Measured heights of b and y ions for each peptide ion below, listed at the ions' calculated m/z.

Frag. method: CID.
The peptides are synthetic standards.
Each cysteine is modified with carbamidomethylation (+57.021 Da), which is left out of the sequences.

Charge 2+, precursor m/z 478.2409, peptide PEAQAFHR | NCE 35
175.119 | 21 = y1
227.103 | 35 = b2
298.140 | 16 = b3
312.178 | 18 = y2
365.193 | 24 = y6 2+
391.185 | 3 = b7 2+
426.198 | 19 = b4
429.714 | 15 = y7 2+
459.246 | 37 = y3
497.235 | 13 = b5
530.283 | 38 = y4
644.304 | 8 = b6
658.342 | 33 = y5
729.379 | 100 = y6
781.363 | 25 = b7
858.422 | 15 = y7

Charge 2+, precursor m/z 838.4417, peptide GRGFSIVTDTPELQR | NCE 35
271.151 | 1 = b3
303.178 | 1 = y2
359.206 | 1 = b7 2+
416.262 | 8 = y3
418.220 | 1 = b4
429.719 | 1 = y7 2+
480.243 | 1 = y8 2+
505.252 | 1 = b5
517.767 | 1 = b10 2+
529.777 | 1 = y9 2+
545.304 | 1 = y4
566.293 | 1 = b11 2+
586.320 | 1 = y10 2+
618.336 | 2 = b6
629.836 | 1 = y11 2+
630.815 | 1 = b12 2+
642.357 | 7 = y5
687.357 | 1 = b13 2+
703.370 | 1 = y12 2+
717.404 | 4 = b7
731.880 | 1 = y13 2+
743.405 | 81 = y6
751.386 | 1 = b14 2+
809.931 | 1 = y14 2+
818.452 | 3 = b8
858.432 | 3 = y7
933.479 | 100 = b9
959.479 | 7 = y8
1034.526 | 5 = b10
1058.548 | 9 = y9
1131.579 | 1 = b11
1171.632 | 2 = y10
1258.664 | 2 = y11
1260.622 | 11 = b12
1373.706 | 3 = b13
1405.732 | 1 = y12
1462.754 | 7 = y13
1501.765 | 7 = b14

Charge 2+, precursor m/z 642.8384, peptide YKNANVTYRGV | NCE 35
292.166 | 17 = b2
296.148 | 1 = b5 2+
298.164 | 1 = y5 2+
331.209 | 5 = y3
347.698 | 1 = y6 2+
396.206 | 1 = b7 2+
406.208 | 9 = b3
440.238 | 1 = y8 2+
477.246 | 6 = b4
494.272 | 9 = y4
497.259 | 3 = y9 2+
555.788 | 15 = b9 2+
561.307 | 14 = y10 2+
584.299 | 7 = b10 2+
591.289 | 8 = b5
595.320 | 44 = y5
690.357 | 14 = b6
694.388 | 19 = y6
791.405 | 5 = b7
808.431 | 34 = y7
879.468 | 30 = y8
954.468 | 3 = b8
993.511 | 100 = y9
1110.569 | 1 = b9
1121.606 | 1 = y10
1167.591 | 1 = b10

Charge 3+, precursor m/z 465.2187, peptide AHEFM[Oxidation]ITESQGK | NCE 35
147.113 | 2 = y1
169.577 | 1 = b3 2+
204.134 | 3 = y2
209.103 | 4 = b2
210.116 | 1 = y4 2+
243.111 | 2 = b4 2+
274.637 | 2 = y5 2+
316.628 | 26 = b5 2+
325.161 | 23 = y6 2+
332.193 | 3 = y3
338.146 | 1 = b3
373.171 | 33 = b6 2+
381.703 | 10 = y7 2+
419.225 | 27 = y4
423.694 | 100 = b7 2+
455.221 | 3 = y8 2+
485.214 | 3 = b4
488.216 | 11 = b8 2+
528.755 | 1 = y9 2+
531.732 | 6 = b9 2+
548.267 | 69 = y5
593.276 | 2 = y10 2+
595.761 | 6 = b10 2+
624.272 | 5 = b11 2+
632.250 | 34 = b5
649.315 | 56 = y6
745.334 | 20 = b6
762.399 | 9 = y7
846.381 | 2 = b7

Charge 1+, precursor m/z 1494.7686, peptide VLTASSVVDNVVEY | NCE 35
472.277 | 1 = b5
509.261 | 2 = y4
559.309 | 1 = b6
623.304 | 1 = y5
658.377 | 4 = b7
738.330 | 2 = y6
757.445 | 6 = b8
837.399 | 7 = y7
872.472 | 8 = b9
936.467 | 4 = y8
986.515 | 14 = b10
1023.499 | 4 = y9
1085.584 | 100 = b11
1110.531 | 3 = y10
1181.568 | 2 = y11
1184.652 | 33 = b12
1282.616 | 4 = y12
1313.695 | 36 = b13
1395.700 | 1 = y13

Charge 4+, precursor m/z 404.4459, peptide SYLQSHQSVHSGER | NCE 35
175.119 | 1 = y1
181.095 | 1 = y3 2+
228.786 | 1 = y6 3+
251.103 | 7 = b2
257.796 | 1 = y7 3+
293.141 | 1 = y5 2+
304.162 | 1 = y2
342.675 | 1 = y6 2+
346.169 | 1 = y9 3+
361.183 | 1 = y3
364.187 | 1 = b3
375.179 | 2 = y10 3+
386.191 | 2 = y7 2+
389.856 | 1 = b10 3+
417.866 | 3 = y11 3+
418.867 | 1 = b11 3+
437.874 | 1 = b12 3+
448.215 | 1 = y4
450.220 | 2 = y8 2+
455.560 | 100 = y12 3+
466.217 | 1 = b8 2+
480.888 | 2 = b13 3+
492.245 | 1 = b4
509.915 | 5 = y13 3+
515.751 | 1 = b9 2+
518.750 | 1 = y9 2+
562.266 | 3 = y10 2+
579.277 | 1 = b5
584.281 | 1 = b10 2+
585.274 | 1 = y5
626.295 | 1 = y11 2+
682.837 | 1 = y12 2+
684.342 | 1 = y6
771.374 | 1 = y7
1030.495 | 1 = b9
1036.492 | 1 = y9

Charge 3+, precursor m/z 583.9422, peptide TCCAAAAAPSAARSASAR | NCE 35
167.098 | 1 = y3 2+
175.119 | 1 = y1
246.132 | 1 = y5 2+
246.156 | 1 = y2
262.086 | 8 = b2
324.183 | 1 = y6 2+
333.188 | 1 = y3
359.701 | 1 = y7 2+
395.220 | 1 = y8 2+
404.225 | 1 = y4
422.116 | 3 = b3
438.736 | 1 = y9 2+
487.262 | 8 = y10 2+
491.257 | 1 = y5
493.153 | 4 = b4
522.781 | 15 = y11 2+
558.299 | 26 = y12 2+
564.190 | 5 = b5
593.818 | 31 = y13 2+
629.337 | 34 = y14 2+
635.228 | 3 = b6
647.358 | 1 = y6
664.855 | 34 = y15 2+
673.801 | 1 = b14 2+
706.265 | 2 = b7
709.319 | 1 = b15 2+
718.395 | 1 = y7
744.870 | 100 = y16 2+
752.835 | 1 = b16 2+
777.302 | 1 = b8
788.354 | 1 = b17 2+
789.433 | 1 = y8
824.886 | 1 = y17 2+
874.355 | 1 = b9
876.465 | 1 = y9
961.387 | 1 = b10
973.517 | 1 = y10
1032.424 | 1 = b11
1103.461 | 1 = b12
1115.592 | 1 = y12
1259.562 | 1 = b13

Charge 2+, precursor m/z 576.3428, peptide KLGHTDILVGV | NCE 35
175.108 | 1 = y2
242.186 | 1 = b2
269.161 | 1 = b5 2+
274.176 | 5 = y3
299.208 | 1 = b3
383.216 | 3 = b7 2+
387.260 | 2 = y4
427.243 | 2 = y8 2+
436.267 | 4 = b4
439.758 | 11 = b8 2+
489.293 | 100 = b9 2+
500.344 | 4 = y5
512.295 | 2 = y10 2+
517.803 | 39 = b10 2+
537.314 | 3 = b5
615.371 | 1 = y6
652.341 | 2 = b6
716.419 | 2 = y7
765.425 | 4 = b7
853.478 | 1 = y8
878.509 | 16 = b8
910.499 | 1 = y9
977.578 | 12 = b9
1023.583 | 1 = y10
1034.599 | 1 = b10

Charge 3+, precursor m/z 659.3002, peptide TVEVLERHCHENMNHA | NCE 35
201.123 | 5 = b2
227.114 | 3 = y2
330.166 | 5 = b3
341.157 | 1 = y3
358.145 | 1 = y6 2+
414.235 | 9 = b7 2+
426.674 | 3 = y7 2+
429.234 | 3 = b4
472.197 | 1 = y4
482.764 | 2 = b8 2+
506.690 | 3 = y8 2+
542.318 | 2 = b5
562.779 | 9 = b9 2+
575.219 | 5 = y9 2+
586.240 | 9 = y5
631.309 | 7 = b10 2+
653.270 | 8 = y10 2+
671.361 | 1 = b6
695.830 | 4 = b11 2+
715.283 | 4 = y6
717.791 | 12 = y11 2+
752.852 | 3 = b12 2+
774.333 | 27 = y12 2+
818.372 | 7 = b13 2+
823.867 | 28 = y13 2+
827.462 | 9 = b7
852.342 | 7 = y7
875.393 | 58 = b14 2+
888.389 | 100 = y14 2+
937.923 | 2 = y15 2+
943.923 | 1 = b15 2+
964.521 | 5 = b8
1012.372 | 2 = y8
1124.552 | 2 = b9
1149.431 | 1 = y9
1261.611 | 1 = b10
1305.532 | 1 = y10

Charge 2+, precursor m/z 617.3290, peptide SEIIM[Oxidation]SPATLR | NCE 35
175.119 | 1 = y1
217.082 | 18 = b2
279.174 | 1 = y5 2+
288.203 | 7 = y2
330.166 | 44 = b3
389.251 | 9 = y3
396.208 | 3 = y7 2+
443.250 | 25 = b4
452.750 | 29 = y8 2+
460.288 | 4 = y4
509.292 | 88 = y9 2+
557.341 | 39 = y5
573.813 | 4 = y10 2+
590.285 | 40 = b5
644.373 | 89 = y6
677.317 | 15 = b6
774.370 | 4 = b7
791.408 | 100 = y7
845.407 | 5 = b8
904.492 | 60 = y8
946.455 | 6 = b9
1017.576 | 13 = y9
1059.539 | 7 = b10
1146.619 | 1 = y10

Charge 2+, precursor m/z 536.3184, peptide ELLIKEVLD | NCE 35
243.134 | 15 = b2
247.129 | 29 = y2
299.202 | 1 = b5 2+
346.197 | 2 = y3
356.218 | 13 = b3
358.713 | 1 = y6 2+
413.258 | 2 = b7 2+
415.255 | 12 = y7 2+
469.302 | 29 = b4
469.800 | 29 = b8 2+
475.240 | 7 = y4
597.397 | 1 = b5
603.335 | 100 = y5
716.419 | 40 = y6
726.440 | 1 = b6
825.508 | 18 = b7
829.503 | 33 = y7
938.592 | 19 = b8
942.587 | 1 = y8

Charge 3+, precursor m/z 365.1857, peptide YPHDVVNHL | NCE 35
132.102 | 5 = y1
192.106 | 1 = y3 2+
199.595 | 1 = b3 2+
241.640 | 5 = y4 2+
257.108 | 18 = b4 2+
261.123 | 2 = b2
269.161 | 3 = y2
291.174 | 5 = y5 2+
306.642 | 14 = b5 2+
348.687 | 4 = y6 2+
356.177 | 21 = b6 2+
383.204 | 26 = y3
398.182 | 5 = b3
417.217 | 7 = y7 2+
465.743 | 100 = y8 2+
481.728 | 14 = b8 2+
482.272 | 55 = y4
513.209 | 14 = b4
581.341 | 8 = y5
612.278 | 4 = b5
696.367 | 3 = y6
711.346 | 1 = b6
825.389 | 1 = b7
833.426 | 1 = y7

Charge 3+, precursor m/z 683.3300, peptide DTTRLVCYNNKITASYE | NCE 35
217.082 | 1 = b2
237.619 | 1 = b4 2+
294.161 | 1 = b5 2+
311.124 | 14 = y2
318.130 | 1 = b3
398.156 | 7 = y3
406.213 | 3 = y7 2+
463.235 | 1 = y8 2+
469.193 | 10 = y4
474.231 | 2 = b4
505.242 | 5 = b8 2+
520.256 | 1 = y9 2+
570.241 | 20 = y5
587.315 | 7 = b5
619.285 | 15 = b10 2+
683.325 | 1 = y6
683.333 | 1 = b11 2+
686.383 | 6 = b6
731.338 | 4 = y12 2+
739.875 | 37 = b12 2+
787.880 | 2 = y13 2+
790.398 | 29 = b13 2+
811.420 | 6 = y7
825.917 | 52 = b14 2+
846.414 | 7 = b7
869.433 | 65 = b15 2+
916.454 | 4 = y15 2+
925.463 | 4 = y8
950.965 | 100 = b16 2+
966.978 | 2 = y16 2+
1009.477 | 8 = b8
1039.505 | 3 = y9
1123.520 | 2 = b9
1202.569 | 1 = y10
1237.563 | 2 = b10
1362.599 | 1 = y11
1365.658 | 1 = b11